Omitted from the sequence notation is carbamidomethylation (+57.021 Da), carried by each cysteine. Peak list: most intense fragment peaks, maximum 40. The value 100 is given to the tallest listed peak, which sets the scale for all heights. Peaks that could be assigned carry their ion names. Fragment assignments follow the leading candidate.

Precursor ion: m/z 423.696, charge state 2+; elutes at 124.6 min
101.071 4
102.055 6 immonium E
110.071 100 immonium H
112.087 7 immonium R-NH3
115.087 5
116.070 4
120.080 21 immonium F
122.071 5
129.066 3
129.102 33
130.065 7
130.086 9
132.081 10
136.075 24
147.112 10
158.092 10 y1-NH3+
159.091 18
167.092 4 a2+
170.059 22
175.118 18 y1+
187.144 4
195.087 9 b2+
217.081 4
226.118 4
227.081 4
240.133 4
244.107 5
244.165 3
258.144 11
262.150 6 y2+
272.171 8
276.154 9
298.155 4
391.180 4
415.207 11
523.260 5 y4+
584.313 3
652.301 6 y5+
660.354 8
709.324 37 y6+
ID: HGEFNSR
Reliability: secure, 99%
Mods: none | Formula: C35H51N13O12 | Monoisotopic mass: 845.3780 Da | Bonds covered: 5 of 6 | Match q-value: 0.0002 | Source protein: Dihydrolipoyl dehydrogenase (bma-dld-1, A0A0H5SDW3) | Protein positions: 111-117 | Neutral mass: 845.377 Da | Order not fixed by the main ion series: F4-N5

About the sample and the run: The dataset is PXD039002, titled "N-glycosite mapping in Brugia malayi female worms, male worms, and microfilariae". Species sampled: Brugia malayi. The sample: material: whole worms; time: adult male; treatment: PNGase F deglycosylation in 18O water; extract: total tryptic peptides (no enrichment). Protease: trypsin. The data come from Q Exactive.